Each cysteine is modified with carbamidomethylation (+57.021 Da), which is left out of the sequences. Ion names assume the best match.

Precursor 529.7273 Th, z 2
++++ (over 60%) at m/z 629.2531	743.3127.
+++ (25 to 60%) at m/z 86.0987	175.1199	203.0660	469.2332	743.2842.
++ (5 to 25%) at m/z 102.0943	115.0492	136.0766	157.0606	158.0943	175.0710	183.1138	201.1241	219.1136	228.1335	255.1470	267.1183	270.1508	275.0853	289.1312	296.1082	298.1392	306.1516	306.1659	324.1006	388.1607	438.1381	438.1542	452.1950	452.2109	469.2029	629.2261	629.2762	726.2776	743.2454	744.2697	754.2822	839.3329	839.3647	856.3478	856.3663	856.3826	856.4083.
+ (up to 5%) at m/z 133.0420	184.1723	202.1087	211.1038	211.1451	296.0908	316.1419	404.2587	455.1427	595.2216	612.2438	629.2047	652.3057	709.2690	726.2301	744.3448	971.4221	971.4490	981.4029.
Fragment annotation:
* 175.1199 = y1
* 306.1659 = y2
* 469.2332 = y3
* 629.2531 = y4
* 743.2842 = y5
* 856.3826 = y6
* 971.4221 = y7
* 203.0660 = b2
* 316.1419 = b3
* 158.0943 = y1-NH3
* 289.1312 = y2-NH3
* 452.1950 = y3-NH3
* 612.2438 = y4-NH3
* 726.2776 = y5-NH3
* 839.3647 = y6-NH3
* 298.1392 = b3-H2O
* 175.0710 = a2
* 228.1335 = int. LN
* 275.0853 = int. NC
* 296.1082 = int. CY-CO
* 324.1006 = int. CY
* 388.1607 = int. LNC
* 438.1381 = int. NCY
* 455.1427 = int. CYM
* 86.0987 = L/I immonium
* 133.0420 = C(cam) immonium
* 136.0766 = Y immonium
Top candidate: SDLNCYMR, probability 0.99
Formula: C42H67N13O15S2
Bond coverage: 7 of 7
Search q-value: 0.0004
Measured neutral mass: 1057.440 Da
Order taken from the database: none

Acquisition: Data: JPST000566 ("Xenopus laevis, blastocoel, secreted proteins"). Sample origin: Xenopus laevis. Proteome analysis of blastocoel fluid from Xenopus laevis embryos to identify secreted proteins, using sensitive nanoLC-MS/MS with miniaturized spray columns. Proteolysis was carried out with trypsin.